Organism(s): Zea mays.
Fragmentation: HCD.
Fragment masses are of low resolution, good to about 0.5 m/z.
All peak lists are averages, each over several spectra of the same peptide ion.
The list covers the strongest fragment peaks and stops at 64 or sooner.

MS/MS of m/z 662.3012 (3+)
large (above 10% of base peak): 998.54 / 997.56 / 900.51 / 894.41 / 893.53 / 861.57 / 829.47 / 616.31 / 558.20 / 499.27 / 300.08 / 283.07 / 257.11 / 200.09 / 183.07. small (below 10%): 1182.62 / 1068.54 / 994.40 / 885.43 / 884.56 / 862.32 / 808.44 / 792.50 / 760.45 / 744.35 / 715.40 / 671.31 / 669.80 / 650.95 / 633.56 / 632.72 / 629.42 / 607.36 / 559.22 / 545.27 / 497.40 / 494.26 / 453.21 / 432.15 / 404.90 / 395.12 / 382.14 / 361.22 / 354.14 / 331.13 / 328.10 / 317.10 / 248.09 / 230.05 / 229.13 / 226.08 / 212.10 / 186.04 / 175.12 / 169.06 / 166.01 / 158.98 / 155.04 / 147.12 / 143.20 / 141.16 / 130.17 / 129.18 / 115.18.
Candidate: AQSDNMTDKWHIYM[+15.9949]TK (confidence 99%)
Modified residues: oxidation on M14
Molecular formula: C85H129N23O28S2
Calculated monoisotopic mass: 1983.8819 Da
Bonds covered: 11 of 15
Residues whose order the peaks leave open: A1-Q2, S3-D4, N5-M6, T7-D8
Fragment assignments: y(1)-H2O 129.18, y(1) 147.12, immonium W 158.98, b(2)-NH3 183.07, b(2) 200.09, y(2) 248.09, y(3) 395.12, y(6)^2 404.90, b(8)^2 432.15, b(5)-NH3 499.27, y(4) 558.20, y(4) iso1 559.22, y(15)-H2O^3 632.72, y(10)^2 669.80, y(5) 671.31, y(12)^2 792.50, y(6) 808.44, y(14)^2 893.53, y(7) 994.40